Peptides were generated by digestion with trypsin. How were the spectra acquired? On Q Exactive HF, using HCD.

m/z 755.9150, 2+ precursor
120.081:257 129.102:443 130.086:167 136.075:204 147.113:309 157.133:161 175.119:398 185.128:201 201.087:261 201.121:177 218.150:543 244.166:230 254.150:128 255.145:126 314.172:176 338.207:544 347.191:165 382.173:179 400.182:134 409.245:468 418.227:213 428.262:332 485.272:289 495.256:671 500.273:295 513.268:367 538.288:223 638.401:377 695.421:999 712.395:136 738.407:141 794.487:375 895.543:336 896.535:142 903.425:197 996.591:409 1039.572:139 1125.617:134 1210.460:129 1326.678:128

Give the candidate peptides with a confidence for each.
LASNETTVGPLPGVR
Confidence: secure

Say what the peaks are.
- y7, 695.421
- y10, 996.591
- y1, 175.119
- y6, 638.401
- y8, 794.487
- y9, 895.543
- y4, 428.262
- a3, 244.166
- b2, 185.128
- a2, 157.133
- y11, 1125.617
- b3-H2O, 254.150
- y13, 1326.678

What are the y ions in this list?
y1, y4, y6, y7, y8, y9, y10, y11 and y13.